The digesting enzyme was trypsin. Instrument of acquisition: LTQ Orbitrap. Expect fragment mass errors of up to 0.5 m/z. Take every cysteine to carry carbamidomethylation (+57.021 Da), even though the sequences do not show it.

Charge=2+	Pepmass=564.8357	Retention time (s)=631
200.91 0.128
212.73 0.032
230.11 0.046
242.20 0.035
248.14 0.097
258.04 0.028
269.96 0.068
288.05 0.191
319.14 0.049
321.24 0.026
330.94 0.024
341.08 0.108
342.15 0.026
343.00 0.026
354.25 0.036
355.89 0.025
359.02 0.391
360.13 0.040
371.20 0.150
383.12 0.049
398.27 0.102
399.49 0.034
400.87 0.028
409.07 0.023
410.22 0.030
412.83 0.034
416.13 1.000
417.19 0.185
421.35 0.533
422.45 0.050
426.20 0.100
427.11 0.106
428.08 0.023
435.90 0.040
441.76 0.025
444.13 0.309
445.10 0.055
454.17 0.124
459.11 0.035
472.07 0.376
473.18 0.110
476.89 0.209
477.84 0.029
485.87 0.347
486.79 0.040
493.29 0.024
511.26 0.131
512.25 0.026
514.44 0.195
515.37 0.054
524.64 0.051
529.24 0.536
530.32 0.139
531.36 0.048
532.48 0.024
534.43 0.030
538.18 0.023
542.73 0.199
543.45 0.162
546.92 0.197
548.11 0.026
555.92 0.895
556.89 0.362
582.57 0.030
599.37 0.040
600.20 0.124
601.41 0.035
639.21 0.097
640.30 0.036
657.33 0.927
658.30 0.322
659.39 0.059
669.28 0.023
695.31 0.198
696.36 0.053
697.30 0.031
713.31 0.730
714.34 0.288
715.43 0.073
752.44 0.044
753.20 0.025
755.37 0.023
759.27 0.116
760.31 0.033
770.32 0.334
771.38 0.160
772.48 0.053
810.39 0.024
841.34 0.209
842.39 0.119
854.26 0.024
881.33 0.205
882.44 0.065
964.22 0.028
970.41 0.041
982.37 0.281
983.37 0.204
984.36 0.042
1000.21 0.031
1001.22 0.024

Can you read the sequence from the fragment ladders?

The precursor, m/z 564.8357 with charge state 2+, has neutral mass 1127.657 Da.

y fragments, read from the C-terminus, starting with one water and one proton (19.018):
y2 248.14: +229.12 = perhaps D + N, or K/Q + T (order unknown)
y3 319.14: +71.00 = A
y4 416.13: +96.99 = P
y5 529.24: +113.11 = L/I
y6 657.33: +128.09 = K/Q
y7 770.32: +112.99 = L/I
y8 841.34: +71.02 = A
y9 970.41: +129.07 = E
MH+ - last y ion: 158.25 = perhaps A + S, or G + T (order unknown)

From a start of one proton (1.007), the b ions read from the N-terminal end:
b? 288.05: +287.04 = perhaps M + R, or T + W (order unknown)
b? 359.02: +70.97 = A
b? 472.07: +113.05 = L/I
b? 600.20: +128.13 = K/Q
b? 713.31: +113.11 = L/I
b? 810.39: +97.08 = P
b? 881.33: +70.94 = A
b? 982.37: +101.04 = T
Gap from the last b ion to MH+ - H2O: 128.28 = K/Q

Partial sequence: (158.25 Da)EAL(K/Q)LPAT(K/Q). Each L may be isoleucine.

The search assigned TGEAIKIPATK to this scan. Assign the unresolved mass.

158.25 = TG (calculated 158.069)
The whole peptide comes to 1127.655 Da, against 1127.657 measured.

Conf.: 0.99
Fragment matches:
* 230.11 = y2-18
* 248.14 = y2
* 269.96 = b3-18
* 288.05 = b3
* 319.14 = y3
* 330.94 = a4
* 341.08 = b4-18
* 359.02 = b4
* 360.13 = b4 iso1
* 416.13 = y4
* 417.19 = y4 iso1
* 421.35 = y8^2+
* 454.17 = b5-18
* 472.07 = b5
* 473.18 = b5 iso1
* 485.87 = y9^2+
* 514.44 = y10^2+
* 529.24 = y5
* 530.32 = y5 iso1
* 555.92 = prec-18^2+
* 600.20 = b6
* 657.33 = y6
* 658.30 = y6 iso1
* 695.31 = b7-18
* 713.31 = b7
* 714.34 = b7 iso1
* 752.44 = y7-18
* 770.32 = y7
* 771.38 = y7 iso1
* 810.39 = b8
* 841.34 = y8
* 842.39 = y8 iso1
* 881.33 = b9
* 882.44 = b9 iso1
* 970.41 = y9
* 982.37 = b10
* 983.37 = b10 iso1